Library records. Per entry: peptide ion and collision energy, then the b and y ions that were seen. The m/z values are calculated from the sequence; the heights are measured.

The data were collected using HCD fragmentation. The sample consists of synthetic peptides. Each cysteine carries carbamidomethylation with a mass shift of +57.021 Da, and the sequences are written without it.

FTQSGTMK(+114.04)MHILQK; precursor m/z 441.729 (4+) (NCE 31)
peak_mz 147.1128; h 75; annotation y1
peak_mz 249.1234; h 41; annotation b2
peak_mz 275.1714; h 42; annotation y2
peak_mz 319.7029; h 21; annotation y5(2+)
peak_mz 381.5439; h 11; annotation y8(3+)
peak_mz 385.2231; h 26; annotation y6(2+)
peak_mz 388.2554; h 69; annotation y3
peak_mz 415.2265; h 6; annotation y9(3+)
peak_mz 434.2337; h 6; annotation y10(3+)
peak_mz 464.2140; h 8; annotation b4
peak_mz 501.3395; h 47; annotation y4
peak_mz 506.2920; h 100; annotation y7(2+)
peak_mz 521.2354; h 8; annotation b5
peak_mz 571.8123; h 94; annotation y8(2+)
peak_mz 622.3361; h 39; annotation y9(2+)
peak_mz 638.3984; h 47; annotation y5
peak_mz 650.8469; h 33; annotation y10(2+)
peak_mz 694.3629; h 73; annotation y11(2+)
peak_mz 769.4389; h 50; annotation y6
peak_mz 1011.5768; h 20; annotation y7
peak_mz 1142.6173; h 6; annotation y8

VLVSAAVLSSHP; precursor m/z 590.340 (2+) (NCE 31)
peak_mz 116.0706; h 4; annotation y1
peak_mz 213.1598; h 100; annotation b2
peak_mz 253.1295; h 11; annotation y2
peak_mz 312.2282; h 9; annotation b3
peak_mz 340.1616; h 6; annotation y3
peak_mz 399.2602; h 3; annotation b4
peak_mz 427.1936; h 16; annotation y4
peak_mz 470.2973; h 2; annotation b5
peak_mz 540.2776; h 18; annotation y5
peak_mz 639.3461; h 14; annotation y6
peak_mz 710.3832; h 18; annotation y7
peak_mz 781.4203; h 16; annotation y8
peak_mz 868.4523; h 46; annotation y9
peak_mz 967.5208; h 32; annotation y10
peak_mz 1080.6047; h 3; annotation y11

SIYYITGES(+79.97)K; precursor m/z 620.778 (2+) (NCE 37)
peak_mz 147.1128; h 27; annotation y1
peak_mz 201.1234; h 100; annotation b2
peak_mz 314.1112; h 8; annotation y2
peak_mz 364.1867; h 21; annotation b3
peak_mz 500.1752; h 11; annotation y4
peak_mz 601.2229; h 20; annotation y5
peak_mz 714.3069; h 11; annotation y6
peak_mz 877.3703; h 7; annotation y7
peak_mz 1040.4336; h 6; annotation y8

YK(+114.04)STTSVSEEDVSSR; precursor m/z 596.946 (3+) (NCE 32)
peak_mz 136.0744; h 83; annotation imm. Y
peak_mz 175.1190; h 8; annotation y1
peak_mz 262.1510; h 10; annotation y2
peak_mz 349.1830; h 55; annotation y3
peak_mz 406.2085; h 9; annotation b2
peak_mz 441.2218; h 2; annotation b7(2+)
peak_mz 448.2514; h 54; annotation y4
peak_mz 454.7014; h 2; annotation y8(2+)
peak_mz 484.7378; h 5; annotation b8(2+)
peak_mz 493.2405; h 9; annotation b3
peak_mz 504.2356; h 1; annotation y9(2+)
peak_mz 549.2591; h 1; annotation b9(2+)
peak_mz 563.2784; h 75; annotation y5
peak_mz 594.2882; h 4; annotation b4
peak_mz 671.2939; h 4; annotation b11(2+)
peak_mz 692.3210; h 93; annotation y6
peak_mz 695.3359; h 10; annotation b5
peak_mz 764.3441; h 29; annotation b13(2+)
peak_mz 782.3679; h 45; annotation b6
peak_mz 821.3635; h 46; annotation y7
peak_mz 881.4363; h 14; annotation b7
peak_mz 908.3956; h 100; annotation y8
peak_mz 968.4683; h 4; annotation b8
peak_mz 1007.4640; h 6; annotation y9
peak_mz 1094.4960; h 2; annotation y10
peak_mz 1097.5110; h 2; annotation b9
peak_mz 1341.5804; h 1; annotation b11

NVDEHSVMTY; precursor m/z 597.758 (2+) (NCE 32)
peak_mz 182.0812; h 100; annotation y1
peak_mz 214.1186; h 17; annotation b2
peak_mz 283.1288; h 81; annotation y2
peak_mz 329.1456; h 3; annotation b3
peak_mz 341.6432; h 3; annotation b6(2+)
peak_mz 391.1774; h 2; annotation b7(2+)
peak_mz 414.1693; h 3; annotation y3
peak_mz 458.1881; h 4; annotation b4
peak_mz 507.2215; h 1; annotation b9(2+)
peak_mz 595.2471; h 18; annotation b5
peak_mz 682.2791; h 32; annotation b6
peak_mz 737.3287; h 3; annotation y6
peak_mz 781.3475; h 34; annotation b7
peak_mz 866.3713; h 1; annotation y7
peak_mz 912.3880; h 22; annotation b8
peak_mz 981.3982; h 7; annotation y8
peak_mz 1013.4357; h 3; annotation b9

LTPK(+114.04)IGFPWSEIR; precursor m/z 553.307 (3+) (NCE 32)
peak_mz 175.1190; h 8; annotation y1
peak_mz 215.1390; h 33; annotation b2
peak_mz 288.2030; h 22; annotation y2
peak_mz 394.2085; h 71; annotation y6(2+)
peak_mz 417.2456; h 9; annotation y3
peak_mz 467.7427; h 2; annotation y7(2+)
peak_mz 504.2776; h 72; annotation y4
peak_mz 554.3297; h 2; annotation b4
peak_mz 673.8644; h 4; annotation y10(2+)
peak_mz 690.3569; h 53; annotation y5
peak_mz 722.3908; h 100; annotation y11(2+)
peak_mz 724.4352; h 2; annotation b6
peak_mz 772.9146; h 1; annotation y12(2+)
peak_mz 787.4097; h 72; annotation y6
peak_mz 871.5036; h 4; annotation b7
peak_mz 934.4781; h 5; annotation y7
peak_mz 991.4996; h 25; annotation y8
peak_mz 1104.5836; h 23; annotation y9
peak_mz 1346.7216; h 2; annotation y10

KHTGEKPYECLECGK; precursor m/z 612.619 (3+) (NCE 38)
peak_mz 147.1128; h 24; annotation y1
peak_mz 204.1343; h 45; annotation y2
peak_mz 266.1612; h 31; annotation b2
peak_mz 364.1649; h 100; annotation y3
peak_mz 367.2088; h 7; annotation b3
peak_mz 493.2075; h 48; annotation y4
peak_mz 553.2729; h 24; annotation b5
peak_mz 578.2441; h 17; annotation y9(2+)
peak_mz 606.2916; h 33; annotation y5
peak_mz 615.7822; h 2; annotation b10(2+)
peak_mz 642.2916; h 17; annotation y10(2+)
peak_mz 672.3243; h 5; annotation b11(2+)
peak_mz 681.3679; h 10; annotation b6
peak_mz 735.3236; h 7; annotation y12(2+)
peak_mz 766.3222; h 55; annotation y6
peak_mz 785.8474; h 19; annotation y13(2+)
peak_mz 845.3716; h 12; annotation b14(2+)
peak_mz 854.3769; h 10; annotation y14(2+)
peak_mz 895.3648; h 45; annotation y7
peak_mz 1058.4281; h 31; annotation y8
peak_mz 1070.5265; h 2; annotation b9
peak_mz 1155.4810; h 90; annotation y9
peak_mz 1283.5759; h 7; annotation y10
peak_mz 1469.6399; h 5; annotation y12

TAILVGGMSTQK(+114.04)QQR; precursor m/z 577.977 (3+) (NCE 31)
peak_mz 173.0921; h 54; annotation b2
peak_mz 175.1190; h 15; annotation y1
peak_mz 286.1761; h 42; annotation b3
peak_mz 303.1775; h 14; annotation y2
peak_mz 399.2602; h 13; annotation b4
peak_mz 431.2361; h 100; annotation y3
peak_mz 451.7438; h 6; annotation y6(2+)
peak_mz 495.2598; h 13; annotation y7(2+)
peak_mz 560.7800; h 17; annotation y8(2+)
peak_mz 589.2908; h 15; annotation y9(2+)
peak_mz 617.8015; h 67; annotation y10(2+)
peak_mz 667.3357; h 72; annotation y11(2+)
peak_mz 673.3740; h 23; annotation y4
peak_mz 715.3770; h 6; annotation b13(2+)
peak_mz 723.8777; h 37; annotation y12(2+)
peak_mz 780.4197; h 12; annotation y13(2+)
peak_mz 801.4326; h 18; annotation y5
peak_mz 902.4802; h 21; annotation y6
peak_mz 989.5123; h 34; annotation y7
peak_mz 1177.5742; h 5; annotation y9
peak_mz 1234.5957; h 20; annotation y10
peak_mz 1333.6641; h 6; annotation y11